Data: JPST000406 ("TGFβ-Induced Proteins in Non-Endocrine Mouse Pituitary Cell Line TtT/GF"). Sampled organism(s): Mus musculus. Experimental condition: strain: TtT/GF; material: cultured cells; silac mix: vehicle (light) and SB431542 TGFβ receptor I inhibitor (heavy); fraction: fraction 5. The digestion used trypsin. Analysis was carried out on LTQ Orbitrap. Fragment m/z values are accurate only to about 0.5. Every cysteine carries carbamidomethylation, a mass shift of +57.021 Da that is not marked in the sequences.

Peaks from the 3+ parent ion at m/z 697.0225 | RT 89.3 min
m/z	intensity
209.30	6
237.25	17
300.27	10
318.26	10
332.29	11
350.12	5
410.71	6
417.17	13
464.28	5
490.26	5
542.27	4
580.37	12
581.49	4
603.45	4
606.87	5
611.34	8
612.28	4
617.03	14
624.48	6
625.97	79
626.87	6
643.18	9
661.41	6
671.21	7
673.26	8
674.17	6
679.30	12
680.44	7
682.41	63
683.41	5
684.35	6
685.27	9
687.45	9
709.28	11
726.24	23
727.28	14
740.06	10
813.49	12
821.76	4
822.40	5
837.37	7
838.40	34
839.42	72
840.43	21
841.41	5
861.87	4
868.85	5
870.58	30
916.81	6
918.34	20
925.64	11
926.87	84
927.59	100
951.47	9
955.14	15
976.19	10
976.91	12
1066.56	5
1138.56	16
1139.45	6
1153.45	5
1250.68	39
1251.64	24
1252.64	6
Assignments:
| m/z | ion |
|---|---|
| 926.87 | y15^2 |
| 625.97 | y10^2 |
| 839.42 | b7 |
| 682.41 | y11^2 |
| 1250.68 | y10 |
| 838.40 | y6 |
| 870.58 | y14^2 |
| 726.24 | b6 |
| 840.43 | b7+i |
| 237.25 | b2 |
| 1138.56 | b10 |
| 955.14 | b16^2 |
| 727.28 | b6+i |
| 417.17 | y3 |
| 976.91 | y16^2 |
| 813.49 | y13^2 |
| 580.37 | y4 |
| 332.29 | b3-H2O |
| 709.28 | y5 |
| 740.06 | y12^2 |
| 318.26 | y2 |
| 300.27 | y2-H2O |
| 951.47 | y7 |
| 611.34 | b5 |
| 1139.45 | b10+i |
| 1066.56 | y8 |
| 1153.45 | y9 |
| 350.12 | b3 |
| 464.28 | b4 |
| 822.40 | b7-NH3 |
| 581.49 | y4+i |
Rank 1: HVINFDLPSDIEEYVHR[+6.0201], probability 99%
Modified residues: a heavy SILAC label on R17
Chemical formula: C88[13C]6H139N25O29
Calculated mass: 2088.0372 Da
Precursor error: +4.1 ppm
Intensity explained: 66%
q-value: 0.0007
Order taken from the database: none